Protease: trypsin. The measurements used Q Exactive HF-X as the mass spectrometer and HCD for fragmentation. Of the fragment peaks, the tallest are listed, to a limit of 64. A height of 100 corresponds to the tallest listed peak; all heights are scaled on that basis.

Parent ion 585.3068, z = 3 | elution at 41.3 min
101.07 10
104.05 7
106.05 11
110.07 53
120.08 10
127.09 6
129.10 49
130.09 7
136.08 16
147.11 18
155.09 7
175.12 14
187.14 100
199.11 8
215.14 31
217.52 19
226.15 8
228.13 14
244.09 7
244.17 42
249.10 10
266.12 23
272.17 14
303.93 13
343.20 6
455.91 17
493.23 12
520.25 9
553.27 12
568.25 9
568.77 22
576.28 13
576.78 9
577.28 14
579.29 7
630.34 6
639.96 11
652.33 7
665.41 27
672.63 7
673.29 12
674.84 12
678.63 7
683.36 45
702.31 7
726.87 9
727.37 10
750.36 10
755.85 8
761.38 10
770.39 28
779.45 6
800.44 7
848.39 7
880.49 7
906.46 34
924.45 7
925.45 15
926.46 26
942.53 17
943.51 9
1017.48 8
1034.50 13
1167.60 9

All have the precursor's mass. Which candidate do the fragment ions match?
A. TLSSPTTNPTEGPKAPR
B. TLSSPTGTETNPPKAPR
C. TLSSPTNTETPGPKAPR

TLSSPTGTETNPPKAPR (B). The b and y ions that match come to 8 for A, 11 for B and 8 for C.

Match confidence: 99%
Annotated peaks: y1+ (175.12); y2+ (272.17); y3+ (343.20); y6+ (665.41); y7+ (779.45); y8+ (880.49); y11+ (1167.60); y13++ (683.36); y14++ (726.87); y15++ (770.39); b2+ (215.14); y13-NH3++ (674.84); y15-H2O++ (761.38); b8-H2O+ (727.37); a2+ (187.14); prec-H2O+++ (579.29)